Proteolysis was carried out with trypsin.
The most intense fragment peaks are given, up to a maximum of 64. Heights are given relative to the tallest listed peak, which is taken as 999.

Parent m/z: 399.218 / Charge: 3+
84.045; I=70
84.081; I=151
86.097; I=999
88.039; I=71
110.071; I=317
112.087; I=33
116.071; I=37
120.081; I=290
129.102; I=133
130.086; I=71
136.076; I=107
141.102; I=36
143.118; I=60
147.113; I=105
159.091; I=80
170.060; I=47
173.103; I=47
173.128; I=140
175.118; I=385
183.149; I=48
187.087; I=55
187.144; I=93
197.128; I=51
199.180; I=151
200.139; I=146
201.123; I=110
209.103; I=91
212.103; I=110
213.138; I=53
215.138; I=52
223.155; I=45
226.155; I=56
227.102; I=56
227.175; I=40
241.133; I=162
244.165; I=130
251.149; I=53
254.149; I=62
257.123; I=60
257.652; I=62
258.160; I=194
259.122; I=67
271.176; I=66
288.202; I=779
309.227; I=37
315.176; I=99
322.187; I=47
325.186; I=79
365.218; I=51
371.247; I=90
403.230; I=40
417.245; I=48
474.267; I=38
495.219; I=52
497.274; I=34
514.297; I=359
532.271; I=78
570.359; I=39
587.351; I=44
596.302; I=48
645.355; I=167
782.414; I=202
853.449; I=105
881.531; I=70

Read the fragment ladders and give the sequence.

The neutral mass of the precursor (m/z 399.218, 3+) is 1194.632 Da.

y ions read from the C-terminal end; the starting point is water plus a proton (19.018):
y1 175.118: +156.100 = R
y2 288.202: +113.084 = L/I
y3 403.230: +115.028 = D
y4 532.271: +129.041 = E
y5 645.355: +113.084 = L/I
y6 782.414: +137.059 = H
y7 853.449: +71.035 = A
Intact peptide (MH+) less the final y ion: 342.19 = perhaps R + W (order unknown)

Putting the steps together: [gap 342.19]AHLEDLR. This is not a full sequence. Any L could be I.

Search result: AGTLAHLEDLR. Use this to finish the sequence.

342.19 = AGTL (calculated 342.190)
Calculated mass 1194.636 Da; observed 1194.632 Da.

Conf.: 0.99
Interpreted peaks:
mz,ion
86.097,immonium L/I
288.202,y2+
175.118,y1+
110.071,immonium H
782.414,y6+
645.355,y5+
212.103,b3-H2O+
853.449,y7+
187.144,internal TL-CO
209.103,internal AH
325.186,b4-H2O+
532.271,y4+
88.039,immonium D
84.045,immonium E-H2O
271.176,y2-NH3+
251.149,internal HL
215.138,internal TL
495.219,internal HLED
197.128,internal TL-H2O
322.187,internal LAH
223.155,internal HL-CO
403.230,y3+
112.087,immonium R-NH3